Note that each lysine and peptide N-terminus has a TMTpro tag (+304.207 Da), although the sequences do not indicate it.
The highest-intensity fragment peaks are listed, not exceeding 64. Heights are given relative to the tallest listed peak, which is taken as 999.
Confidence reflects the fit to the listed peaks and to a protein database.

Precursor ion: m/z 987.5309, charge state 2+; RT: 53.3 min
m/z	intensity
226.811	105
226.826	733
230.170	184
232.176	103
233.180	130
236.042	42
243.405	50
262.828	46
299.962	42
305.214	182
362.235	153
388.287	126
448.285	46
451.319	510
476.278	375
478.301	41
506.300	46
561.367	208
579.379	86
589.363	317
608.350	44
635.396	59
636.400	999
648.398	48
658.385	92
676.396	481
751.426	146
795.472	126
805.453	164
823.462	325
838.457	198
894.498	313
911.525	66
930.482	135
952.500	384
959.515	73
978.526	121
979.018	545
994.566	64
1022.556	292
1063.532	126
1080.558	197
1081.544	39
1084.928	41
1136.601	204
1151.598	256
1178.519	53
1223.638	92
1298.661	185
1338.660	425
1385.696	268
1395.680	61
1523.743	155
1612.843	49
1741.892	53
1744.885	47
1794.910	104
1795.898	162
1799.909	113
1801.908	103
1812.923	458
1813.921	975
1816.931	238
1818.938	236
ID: GNLSFAQNSDGQK - secure
Modifications: only the fixed ones
Calculated mass: 1973.0463 Da
Mass error: +0.5 ppm
Backbone bonds with an ion: 12 of 12
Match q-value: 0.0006
Observed mass: 1973.047 Da
Peak assignments:
226.811	105	unassigned
226.826	733	unassigned
230.170	184	unassigned
232.176	103	unassigned
233.180	130	unassigned
236.042	42	unassigned
243.405	50	unassigned
262.828	46	unassigned
299.962	42	unassigned
305.214	182	cleaved tag
362.235	153	b1
388.287	126	unassigned
448.285	46	a2
451.319	510	y1
476.278	375	b2
478.301	41	unassigned
506.300	46	unassigned
561.367	208	a3
579.379	86	y2
589.363	317	b3
608.350	44	unassigned
635.396	59	unassigned
636.400	999	y3
648.398	48	a4
658.385	92	b4-H2O
676.396	481	b4
751.426	146	y4
795.472	126	a5
805.453	164	b5-H2O
823.462	325	b5
838.457	198	y5
894.498	313	b6
911.525	66	unassigned
930.482	135	unassigned
952.500	384	y6
959.515	73	unassigned
978.526	121	precursor-H2O 2+
979.018	545	precursor-NH3 2+
994.566	64	a7
1022.556	292	b7
1063.532	126	y7-NH3
1080.558	197	y7
1081.544	39	unassigned
1084.928	41	unassigned
1136.601	204	b8
1151.598	256	y8
1178.519	53	unassigned
1223.638	92	b9
1298.661	185	y9
1338.660	425	b10
1385.696	268	y10
1395.680	61	b11
1523.743	155	b12
1612.843	49	unassigned
1741.892	53	unassigned
1744.885	47	unassigned
1794.910	104	unassigned
1795.898	162	unassigned
1799.909	113	unassigned
1801.908	103	unassigned
1812.923	458	unassigned
1813.921	975	unassigned
1816.931	238	unassigned
1818.938	236	unassigned

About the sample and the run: Taxon: Bdellovibrio bacteriovorus HD100. Sample conditions: strain: HD100 and K-12 MG1655; material: cell pellet; genotype: wild type; medium: Ca/HEPES buffer. Proteins were cut into peptides with trypsin. Acquired on Orbitrap Fusion Lumos.